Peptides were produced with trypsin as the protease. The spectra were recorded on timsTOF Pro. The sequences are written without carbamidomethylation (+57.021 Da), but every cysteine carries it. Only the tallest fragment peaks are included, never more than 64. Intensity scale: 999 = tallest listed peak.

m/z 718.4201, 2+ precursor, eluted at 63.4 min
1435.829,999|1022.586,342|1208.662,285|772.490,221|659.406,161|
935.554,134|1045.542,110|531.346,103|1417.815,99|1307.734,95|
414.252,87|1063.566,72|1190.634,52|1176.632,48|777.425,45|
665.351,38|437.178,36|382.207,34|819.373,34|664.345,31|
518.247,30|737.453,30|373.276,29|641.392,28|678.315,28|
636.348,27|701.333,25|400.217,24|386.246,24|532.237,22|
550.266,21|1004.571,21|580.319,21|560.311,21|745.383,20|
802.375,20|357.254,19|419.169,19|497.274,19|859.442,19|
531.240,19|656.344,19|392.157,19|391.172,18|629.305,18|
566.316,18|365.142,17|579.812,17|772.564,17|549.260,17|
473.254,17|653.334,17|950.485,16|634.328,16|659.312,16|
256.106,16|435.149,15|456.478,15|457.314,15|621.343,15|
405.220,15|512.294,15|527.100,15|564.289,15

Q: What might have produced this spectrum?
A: KVWSYLQGTLLK
Probability: 0.99
Could also be: none

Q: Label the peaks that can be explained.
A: 373.28 is y3; 400.22 is LQGT internal; 414.25 is b3; 419.17 is WSY-H2O internal; 437.18 is WSY internal; 531.35 is y5; 550.27 is WSYL internal; 579.81 is b10-H2O++; 580.32 is b10-H2O++ iso1; 636.35 is a5; 641.39 is y6-H2O; 659.41 is y6; 664.35 is b5; 772.49 is y7; 777.43 is b6; 935.55 is y8; 1004.57 is y9-H2O; 1022.59 is y9; 1045.54 is b9-H2O; 1063.57 is b9; 1176.63 is b10; 1208.66 is y10; 1307.73 is y11; 1435.83 is p

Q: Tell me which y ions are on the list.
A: y3, y5, y6, y7, y8, y9, y10 and y11.

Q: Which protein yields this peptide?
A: Ectonucleotide pyrophosphatase/phosphodiesterase family member 2 isoform X1 (LOC100380685, A0A1S3M2P8, Salmo salar), residues 721 to 732; it is shared, with other genes numbering 4.

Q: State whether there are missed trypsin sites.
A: Missed after K1; count 1.